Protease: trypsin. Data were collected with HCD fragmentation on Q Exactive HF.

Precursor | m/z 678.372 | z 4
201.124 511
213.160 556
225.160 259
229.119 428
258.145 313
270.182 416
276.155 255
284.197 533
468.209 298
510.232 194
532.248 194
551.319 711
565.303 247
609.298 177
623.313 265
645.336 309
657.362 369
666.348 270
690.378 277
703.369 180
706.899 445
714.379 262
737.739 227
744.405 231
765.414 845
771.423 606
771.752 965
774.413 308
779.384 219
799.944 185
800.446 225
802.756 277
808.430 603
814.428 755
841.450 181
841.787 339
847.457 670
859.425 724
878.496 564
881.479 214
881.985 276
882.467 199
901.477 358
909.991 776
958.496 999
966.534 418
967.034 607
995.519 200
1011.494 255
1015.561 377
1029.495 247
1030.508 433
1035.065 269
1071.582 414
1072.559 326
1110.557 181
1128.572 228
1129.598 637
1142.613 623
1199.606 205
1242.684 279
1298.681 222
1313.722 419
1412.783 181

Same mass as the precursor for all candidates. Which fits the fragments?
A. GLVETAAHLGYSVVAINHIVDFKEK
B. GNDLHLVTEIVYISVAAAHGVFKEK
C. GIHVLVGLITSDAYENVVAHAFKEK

A (GLVETAAHLGYSVVAINHIVDFKEK).

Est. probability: 0.99
Ion assignments: y2 at 276.155; y4 at 551.319; y5 at 666.348; y6 at 765.414; y7 at 878.496; y8 at 1015.561; y9 at 1129.598; y9++ at 565.303; y10 at 1242.684; y11 at 1313.722; y11++ at 657.362; y12 at 1412.783; y12++ at 706.899; y14++ at 799.944; y15++ at 881.479; y16++ at 909.991; y17++ at 966.534; y18++ at 1035.065; y18+++ at 690.378; y20+++ at 737.739; y21+++ at 771.423; y22+++ at 814.428; y23+++ at 847.457; b3 at 270.182; b12 at 1199.606; b13 at 1298.681; y2-H2O at 258.145; y16-NH3++ at 901.477; b21-H2O++ at 1071.582; internal VE-CO at 201.124; internal LV at 213.160; internal VE at 229.119; internal VAI at 284.197; y21+++ 13C at 771.752; y14++ 13C at 800.446; y15++ 13C at 881.985; y17++ 13C at 967.034